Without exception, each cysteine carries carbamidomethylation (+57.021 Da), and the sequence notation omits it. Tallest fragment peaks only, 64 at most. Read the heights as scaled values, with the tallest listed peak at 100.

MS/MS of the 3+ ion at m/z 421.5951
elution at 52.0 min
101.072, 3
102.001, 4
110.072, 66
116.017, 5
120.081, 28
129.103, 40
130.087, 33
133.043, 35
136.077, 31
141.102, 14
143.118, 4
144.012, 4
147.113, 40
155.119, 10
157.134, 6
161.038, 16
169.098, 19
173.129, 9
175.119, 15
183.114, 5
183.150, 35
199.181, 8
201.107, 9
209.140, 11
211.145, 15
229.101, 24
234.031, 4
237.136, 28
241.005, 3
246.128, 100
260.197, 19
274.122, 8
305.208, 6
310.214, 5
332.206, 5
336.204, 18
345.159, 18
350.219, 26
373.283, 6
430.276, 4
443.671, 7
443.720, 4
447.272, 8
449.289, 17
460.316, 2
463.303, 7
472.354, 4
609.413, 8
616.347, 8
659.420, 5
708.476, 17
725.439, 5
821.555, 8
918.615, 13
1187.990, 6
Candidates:
* CLAPIVHVILK	99%
Modifications: only the fixed ones
Precursor error: +4.3 ppm
Share of listed intensity explained: 73%
Cleavages seen: 9 of 10
Observed mass: 1261.763 Da
Peptide ends: one end was not made by the enzyme
Residues the ladder does not order: C1-L2
Fragment assignments: 147.11: y1+, 260.20: y2+, 373.28: y3+, 472.35: y4+, 609.41: y5+, 305.21: y5++, 708.48: y6+, 821.56: y7+, 918.62: y8+, 274.12: b2+, 345.16: b3+, 129.10: y1-H2O+, 130.09: y1-NH3+, 133.04: a1+, 246.13: a2+, 141.10: AP-CO internal, 169.10: AP internal, 183.15: PI-CO internal, 209.14: VH-CO internal, 211.15: PI internal, 237.14: VH internal, 310.21: PIV internal, 336.20: VHV internal, 350.22: IVH internal, 447.27: PIVH internal, 449.29: IVHV internal, 463.30: HVIL internal, 659.42: PIVHVI internal, 110.07: imm(H)

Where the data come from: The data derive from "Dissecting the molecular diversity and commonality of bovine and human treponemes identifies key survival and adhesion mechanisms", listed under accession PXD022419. Sample details: material: cell pellet. The enzyme used for digestion was trypsin. Instrument of acquisition: Q Exactive.